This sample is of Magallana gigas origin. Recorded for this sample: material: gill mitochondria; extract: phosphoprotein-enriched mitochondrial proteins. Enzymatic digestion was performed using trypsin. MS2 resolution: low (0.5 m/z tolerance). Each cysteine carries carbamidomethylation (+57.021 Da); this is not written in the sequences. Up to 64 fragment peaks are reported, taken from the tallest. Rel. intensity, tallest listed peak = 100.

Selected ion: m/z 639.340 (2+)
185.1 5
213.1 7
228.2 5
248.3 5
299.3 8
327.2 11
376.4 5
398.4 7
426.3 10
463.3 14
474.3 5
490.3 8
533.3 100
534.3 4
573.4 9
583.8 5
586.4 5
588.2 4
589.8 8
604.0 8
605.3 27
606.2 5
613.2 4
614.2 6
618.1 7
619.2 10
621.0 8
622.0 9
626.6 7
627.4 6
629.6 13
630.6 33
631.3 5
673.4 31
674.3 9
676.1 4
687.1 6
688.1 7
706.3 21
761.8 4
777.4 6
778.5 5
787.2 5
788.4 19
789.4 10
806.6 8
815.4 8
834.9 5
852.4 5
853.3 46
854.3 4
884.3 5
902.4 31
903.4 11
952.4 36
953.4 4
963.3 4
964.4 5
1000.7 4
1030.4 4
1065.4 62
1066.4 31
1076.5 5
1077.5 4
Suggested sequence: VIYNDPLSQTK [0.99]
Formula: C57H92N14O19
Calculated monoisotopic mass: 1276.6663 Da
Explained intensity: 55%
Cleavages seen: 7 of 10
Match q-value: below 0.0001
Neutral mass: 1276.665 Da
Peak annotations:
  185.1 a2
  213.1 b2
  248.3 y2
  463.3 y4
  490.3 b4
  533.3 y9²⁺
  588.2 b5-NH3
  589.8 y10²⁺
  605.3 b5
  606.2 b5+i
  630.6 precursor-H2O²⁺
  673.4 y6
  674.3 y6+i
  788.4 y7
  789.4 y7+i
  815.4 b7
  902.4 y8
  903.4 y8+i
  1030.4 b9
  1065.4 y9
  1066.4 y9+i